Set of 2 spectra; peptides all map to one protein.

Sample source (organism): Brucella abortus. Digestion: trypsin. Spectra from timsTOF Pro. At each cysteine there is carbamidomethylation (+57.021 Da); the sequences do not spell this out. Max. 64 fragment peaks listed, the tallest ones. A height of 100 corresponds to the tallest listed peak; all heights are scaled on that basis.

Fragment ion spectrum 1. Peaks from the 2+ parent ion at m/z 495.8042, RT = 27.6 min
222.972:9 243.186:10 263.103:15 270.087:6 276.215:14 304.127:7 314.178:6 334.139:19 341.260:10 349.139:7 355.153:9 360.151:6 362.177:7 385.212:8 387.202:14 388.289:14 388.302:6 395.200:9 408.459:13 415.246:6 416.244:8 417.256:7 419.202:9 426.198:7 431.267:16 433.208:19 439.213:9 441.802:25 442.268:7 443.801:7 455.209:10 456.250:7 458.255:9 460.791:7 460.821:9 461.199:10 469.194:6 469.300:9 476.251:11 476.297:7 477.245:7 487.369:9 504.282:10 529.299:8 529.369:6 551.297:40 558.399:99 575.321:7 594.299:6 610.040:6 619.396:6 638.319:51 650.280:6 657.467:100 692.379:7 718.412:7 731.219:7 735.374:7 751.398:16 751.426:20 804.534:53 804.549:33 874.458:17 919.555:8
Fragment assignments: [(388.289, "y3"), (487.369, "y4"), (558.399, "y5"), (657.467, "y6"), (804.534, "y7"), (919.555, "y8"), (334.139, "b3"), (433.208, "b4")]
Suggested sequence: ADFVAVLKK [0.99]

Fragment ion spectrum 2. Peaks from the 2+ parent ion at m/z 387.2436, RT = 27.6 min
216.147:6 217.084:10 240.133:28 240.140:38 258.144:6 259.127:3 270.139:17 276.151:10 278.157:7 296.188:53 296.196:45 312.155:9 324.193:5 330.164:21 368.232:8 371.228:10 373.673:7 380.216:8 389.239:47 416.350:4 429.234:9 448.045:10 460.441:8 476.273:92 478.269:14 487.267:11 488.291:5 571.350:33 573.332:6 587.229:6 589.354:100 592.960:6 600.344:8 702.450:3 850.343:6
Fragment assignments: [(276.151, "y2"), (389.239, "y3"), (476.273, "y4"), (589.354, "y5"), (702.450, "y6"), (258.144, "y2-H2O"), (259.127, "y2-NH3"), (371.228, "y3-H2O"), (571.350, "y5-H2O"), (312.155, "int SLE-H2O"), (330.164, "int SLE")]
Suggested sequence: ALISLEK [0.99]

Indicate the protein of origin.
Uncharacterized protein (BruAb1_1666, Q57BJ9).

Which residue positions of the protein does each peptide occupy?
ADFVAVLKK (2-10), ALISLEK (444-450).

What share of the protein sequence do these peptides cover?
16 of 465 amino acid residues (3%).